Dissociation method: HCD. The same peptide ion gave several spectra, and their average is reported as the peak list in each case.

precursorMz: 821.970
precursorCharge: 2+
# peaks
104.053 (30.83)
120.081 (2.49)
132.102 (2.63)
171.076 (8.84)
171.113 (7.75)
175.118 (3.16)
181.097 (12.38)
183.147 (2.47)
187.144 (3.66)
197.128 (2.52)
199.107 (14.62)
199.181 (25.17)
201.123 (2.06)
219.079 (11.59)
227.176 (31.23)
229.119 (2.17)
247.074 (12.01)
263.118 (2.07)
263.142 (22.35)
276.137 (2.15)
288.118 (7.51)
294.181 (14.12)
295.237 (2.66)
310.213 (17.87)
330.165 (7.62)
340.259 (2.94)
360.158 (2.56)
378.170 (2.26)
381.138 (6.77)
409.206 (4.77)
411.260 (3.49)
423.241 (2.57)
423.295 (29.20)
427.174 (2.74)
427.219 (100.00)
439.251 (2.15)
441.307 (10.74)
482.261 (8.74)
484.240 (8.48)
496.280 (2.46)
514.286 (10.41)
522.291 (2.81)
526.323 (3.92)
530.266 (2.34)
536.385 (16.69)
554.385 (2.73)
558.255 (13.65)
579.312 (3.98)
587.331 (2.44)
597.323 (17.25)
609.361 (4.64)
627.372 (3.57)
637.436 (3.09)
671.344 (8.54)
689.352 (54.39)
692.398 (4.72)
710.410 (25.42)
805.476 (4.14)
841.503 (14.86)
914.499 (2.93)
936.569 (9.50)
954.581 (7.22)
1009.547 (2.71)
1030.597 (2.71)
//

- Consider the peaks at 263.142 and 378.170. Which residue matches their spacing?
  The residue mass of aspartate (D) is 115.027, which matches the gap of 115.028.

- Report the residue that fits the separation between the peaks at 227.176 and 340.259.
  Gap: 113.083 | Match: leucine or isoleucine (L/I) | Residue mass: 113.084

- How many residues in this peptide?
  A total of 15 residues.

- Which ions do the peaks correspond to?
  {"y1+": 132.102, "y2+": 263.142, "y3+": 378.170, "y6+": 689.352, "b2+": 227.176, "b3+": 340.259, "b4+": 441.307, "b5+": 554.385, "b8+": 841.503, "b9+": 954.581, "y3-H2O+": 360.158, "y6-H2O+": 671.344, "b4-H2O+": 423.295, "b5-H2O+": 536.385, "b9-H2O+": 936.569, "a2+": 199.181, "int. GI": 171.113, "int. PT-H2O": 181.097, "int. PT": 199.107, "int. LD-CO": 201.123, "int. DM-CO": 219.079, "int. LD": 229.119, "int. DM": 247.074, "int. TEG": 288.118, "int. TLD": 330.165, "int. PTLD": 427.219, "int. PTLDM": 558.255, "Imm-M": 104.053}

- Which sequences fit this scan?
  LIITITEGIPTLDML (prob. 99%)

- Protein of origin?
  Succinate--CoA ligase [ADP-forming] subunit alpha (sucD, P0AGE9), residues 92 to 106.